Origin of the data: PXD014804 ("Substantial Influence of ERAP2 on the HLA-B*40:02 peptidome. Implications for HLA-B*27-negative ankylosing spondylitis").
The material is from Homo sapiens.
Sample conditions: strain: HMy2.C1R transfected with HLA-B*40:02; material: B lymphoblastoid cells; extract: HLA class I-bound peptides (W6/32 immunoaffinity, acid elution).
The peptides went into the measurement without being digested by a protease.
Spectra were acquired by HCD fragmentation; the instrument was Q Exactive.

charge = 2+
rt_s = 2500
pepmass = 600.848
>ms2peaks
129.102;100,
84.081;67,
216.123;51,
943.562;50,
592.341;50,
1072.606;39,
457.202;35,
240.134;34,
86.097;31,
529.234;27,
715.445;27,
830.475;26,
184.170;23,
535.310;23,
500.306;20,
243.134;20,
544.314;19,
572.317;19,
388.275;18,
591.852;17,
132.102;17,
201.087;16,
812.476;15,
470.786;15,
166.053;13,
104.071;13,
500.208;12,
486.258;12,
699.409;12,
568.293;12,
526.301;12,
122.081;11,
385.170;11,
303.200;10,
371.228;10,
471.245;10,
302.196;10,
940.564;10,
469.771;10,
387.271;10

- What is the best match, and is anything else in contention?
  KEIDGRLKEL (99%)

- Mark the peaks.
  84.08 -> imm K-NH3, 86.10 -> imm L/I, 132.10 -> y1, 240.13 -> b2-H2O, 243.13 -> y2-H2O, 371.23 -> b3, 470.79 -> b8²⁺, 486.26 -> b4, 526.30 -> b9-H2O²⁺, 535.31 -> b9²⁺, 591.85 -> precursor-H2O²⁺, 592.34 -> precursor-NH3²⁺, 715.45 -> y6, 812.48 -> b7, 830.48 -> y7, 940.56 -> b8, 943.56 -> y8, 1072.61 -> y9